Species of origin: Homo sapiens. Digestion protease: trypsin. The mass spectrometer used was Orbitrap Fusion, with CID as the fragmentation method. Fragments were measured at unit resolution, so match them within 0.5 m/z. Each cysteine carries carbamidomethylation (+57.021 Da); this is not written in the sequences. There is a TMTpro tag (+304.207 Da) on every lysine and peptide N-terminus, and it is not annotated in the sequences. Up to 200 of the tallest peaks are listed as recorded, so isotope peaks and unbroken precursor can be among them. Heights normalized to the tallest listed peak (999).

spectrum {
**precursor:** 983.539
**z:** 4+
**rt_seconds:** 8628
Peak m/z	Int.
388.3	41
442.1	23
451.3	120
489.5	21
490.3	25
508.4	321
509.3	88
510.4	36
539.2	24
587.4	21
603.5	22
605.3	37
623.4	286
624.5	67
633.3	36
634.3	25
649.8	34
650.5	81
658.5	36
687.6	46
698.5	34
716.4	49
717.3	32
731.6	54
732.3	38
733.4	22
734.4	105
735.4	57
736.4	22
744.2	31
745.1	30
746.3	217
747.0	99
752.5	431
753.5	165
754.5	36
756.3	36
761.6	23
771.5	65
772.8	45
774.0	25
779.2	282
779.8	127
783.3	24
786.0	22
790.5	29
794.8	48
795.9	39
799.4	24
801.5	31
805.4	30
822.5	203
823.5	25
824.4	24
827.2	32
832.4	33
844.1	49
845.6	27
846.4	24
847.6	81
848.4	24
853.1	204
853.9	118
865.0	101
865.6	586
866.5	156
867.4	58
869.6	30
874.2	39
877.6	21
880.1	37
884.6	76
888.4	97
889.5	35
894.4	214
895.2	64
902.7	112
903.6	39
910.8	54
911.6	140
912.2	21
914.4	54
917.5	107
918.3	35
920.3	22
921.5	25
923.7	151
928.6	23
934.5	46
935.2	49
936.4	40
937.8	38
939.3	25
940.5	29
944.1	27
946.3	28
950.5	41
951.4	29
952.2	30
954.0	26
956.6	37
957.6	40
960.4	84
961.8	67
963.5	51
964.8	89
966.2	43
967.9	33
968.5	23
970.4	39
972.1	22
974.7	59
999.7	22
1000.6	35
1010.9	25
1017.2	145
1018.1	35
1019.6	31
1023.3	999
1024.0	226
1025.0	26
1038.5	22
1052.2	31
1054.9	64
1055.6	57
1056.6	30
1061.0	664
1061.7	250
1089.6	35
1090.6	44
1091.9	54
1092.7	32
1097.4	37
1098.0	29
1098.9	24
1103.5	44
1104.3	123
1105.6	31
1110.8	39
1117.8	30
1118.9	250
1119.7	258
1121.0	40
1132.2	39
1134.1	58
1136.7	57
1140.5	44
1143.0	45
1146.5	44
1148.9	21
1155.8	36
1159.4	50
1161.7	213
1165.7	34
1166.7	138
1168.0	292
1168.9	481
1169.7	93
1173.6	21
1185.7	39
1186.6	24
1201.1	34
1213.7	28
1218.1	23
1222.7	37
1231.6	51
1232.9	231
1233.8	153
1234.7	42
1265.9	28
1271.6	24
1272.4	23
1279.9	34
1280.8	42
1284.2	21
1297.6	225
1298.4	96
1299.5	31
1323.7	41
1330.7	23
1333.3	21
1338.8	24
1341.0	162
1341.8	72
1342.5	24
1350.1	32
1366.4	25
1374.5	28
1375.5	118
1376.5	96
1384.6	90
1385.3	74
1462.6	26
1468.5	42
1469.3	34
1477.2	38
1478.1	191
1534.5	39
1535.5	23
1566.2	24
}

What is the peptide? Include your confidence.
GQPAIIDGELYNEVKVEESSWLIEDGK (99%)

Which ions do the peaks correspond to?
451.3 -> y1 | 508.4 -> y2 | 509.3 -> y2 M+1 | 587.4 -> b3 | 623.4 -> y3 | 624.5 -> y3 M+1 | 658.5 -> b4 | 734.4 -> y4-H2O or y10^2 | 752.5 -> y4 | 753.5 -> y4 M+1 | 771.5 -> b5 | 847.6 -> y5-H2O | 848.4 -> y5-H2O M+1 | 853.1 -> b13^2 | 865.6 -> y5 | 866.5 -> y5 M+1 | 884.6 -> b6 | 902.7 -> b14^2 | 999.7 -> b7 | 1118.9 -> b15^2 | 1185.7 -> b9 | 1186.6 -> b9 M+1 | 1232.9 -> b17^2 | 1297.6 -> b18^2 | 1338.8 -> y9 | 1341.0 -> b19^2 | 1375.5 -> b20-H2O^2 | 1384.6 -> b20^2

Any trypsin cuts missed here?
Yes, 1; the enzyme did not cut after K15.